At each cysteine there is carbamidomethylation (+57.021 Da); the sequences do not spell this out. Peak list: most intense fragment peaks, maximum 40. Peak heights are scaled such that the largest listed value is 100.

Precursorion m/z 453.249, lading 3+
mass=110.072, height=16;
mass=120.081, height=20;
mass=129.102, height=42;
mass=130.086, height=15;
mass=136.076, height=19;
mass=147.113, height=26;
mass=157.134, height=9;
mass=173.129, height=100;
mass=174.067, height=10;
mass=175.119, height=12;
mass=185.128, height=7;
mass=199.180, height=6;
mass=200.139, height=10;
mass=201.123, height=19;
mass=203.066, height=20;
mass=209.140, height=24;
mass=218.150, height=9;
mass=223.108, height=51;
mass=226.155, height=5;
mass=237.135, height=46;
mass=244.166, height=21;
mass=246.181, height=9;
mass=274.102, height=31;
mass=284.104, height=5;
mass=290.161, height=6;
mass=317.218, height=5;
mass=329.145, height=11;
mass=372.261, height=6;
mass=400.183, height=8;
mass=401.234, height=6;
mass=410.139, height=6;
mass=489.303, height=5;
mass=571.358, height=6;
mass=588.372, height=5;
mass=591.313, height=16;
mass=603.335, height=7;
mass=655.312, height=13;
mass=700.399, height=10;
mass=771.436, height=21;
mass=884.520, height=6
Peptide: SLSDALAEQAKPK (99%)
PTMs: none
Monoisotopic mass: 1356.7249 Da
Cleavages seen: 8 of 12
Stretches of unproven order: S1-L2, S3-A5, Q9-A10
Fragment assignments:
y1-H2O 129.10
y1-NH3 130.09
y1 147.11
a2 173.13
b2 201.12
y2-H2O 226.16
y2 244.17
SDA internal 274.10
AEQ internal 329.15
y3 372.26
AEQA internal 400.18
y5 571.36
y6 700.40
y7 771.44
y8 884.52

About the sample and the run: Species in the dataset: Spodoptera frugiperda and Trichoplusia ni. Sample conditions: strain: Sf21; material: cells; extract: tryptic peptides, high pH reversed-phase prefractionated; method: MaxQuant Andromeda peak list, HCD FTMS. Digestion: trypsin. Processing: isotope clusters collapsed and converted to charge 1; other peaks left as measured.